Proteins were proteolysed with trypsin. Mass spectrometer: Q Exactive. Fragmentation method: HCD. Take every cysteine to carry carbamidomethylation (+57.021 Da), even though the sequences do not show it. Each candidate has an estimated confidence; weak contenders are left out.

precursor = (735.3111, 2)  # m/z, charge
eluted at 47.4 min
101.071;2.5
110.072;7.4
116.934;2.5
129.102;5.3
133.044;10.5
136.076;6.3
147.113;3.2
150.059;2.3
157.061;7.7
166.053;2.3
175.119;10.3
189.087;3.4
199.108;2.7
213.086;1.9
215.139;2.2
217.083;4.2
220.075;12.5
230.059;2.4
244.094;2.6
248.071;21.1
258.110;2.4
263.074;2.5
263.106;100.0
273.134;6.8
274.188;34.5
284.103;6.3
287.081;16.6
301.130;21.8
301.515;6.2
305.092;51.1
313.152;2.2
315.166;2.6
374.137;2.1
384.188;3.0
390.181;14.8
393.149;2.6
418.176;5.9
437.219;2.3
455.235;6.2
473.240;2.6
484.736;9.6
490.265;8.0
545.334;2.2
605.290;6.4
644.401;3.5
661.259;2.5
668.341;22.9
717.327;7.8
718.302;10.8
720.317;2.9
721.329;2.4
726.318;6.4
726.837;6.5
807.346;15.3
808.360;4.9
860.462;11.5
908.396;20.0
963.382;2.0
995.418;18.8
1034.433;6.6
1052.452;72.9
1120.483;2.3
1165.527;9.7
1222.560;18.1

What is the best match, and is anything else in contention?
CSGLGSTSDDTDVR - firm

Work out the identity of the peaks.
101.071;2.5 [?]
110.072;7.4 [?]
116.934;2.5 [?]
129.102;5.3 [?]
133.044;10.5 [a1]
136.076;6.3 [?]
147.113;3.2 [?]
150.059;2.3 [?]
157.061;7.7 [?]
166.053;2.3 [?]
175.119;10.3 [y1]
189.087;3.4 [internal ST]
199.108;2.7 [?]
213.086;1.9 [?]
215.139;2.2 [?]
217.083;4.2 [internal DT]
220.075;12.5 [a2]
230.059;2.4 [b2-H2O]
244.094;2.6 [?]
248.071;21.1 [b2]
258.110;2.4 [?]
263.074;2.5 [?]
263.106;100.0 [?]
273.134;6.8 [?]
274.188;34.5 [y2]
284.103;6.3 [?]
287.081;16.6 [b3-H2O]
301.130;21.8 [?]
301.515;6.2 [?]
305.092;51.1 [b3]
313.152;2.2 [?]
315.166;2.6 [internal SGLG]
374.137;2.1 [?]
384.188;3.0 [?]
390.181;14.8 [a4]
393.149;2.6 [?]
418.176;5.9 [b4]
437.219;2.3 [?]
455.235;6.2 [?]
473.240;2.6 [y4-NH3]
484.736;9.6 [?]
490.265;8.0 [y4]
545.334;2.2 [?]
605.290;6.4 [y5]
644.401;3.5 [?]
661.259;2.5 [?]
668.341;22.9 [?]
717.327;7.8 [?]
718.302;10.8 [?]
720.317;2.9 [y6]
721.329;2.4 [?]
726.318;6.4 [?]
726.837;6.5 [?]
807.346;15.3 [y7]
808.360;4.9 [?]
860.462;11.5 [?]
908.396;20.0 [y8]
963.382;2.0 [?]
995.418;18.8 [?]
1034.433;6.6 [y10-H2O]
1052.452;72.9 [y10]
1120.483;2.3 [?]
1165.527;9.7 [y11]
1222.560;18.1 [y12]

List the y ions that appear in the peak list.
y1, y2, y4, y5, y6, y7, y8, y10, y11 and y12.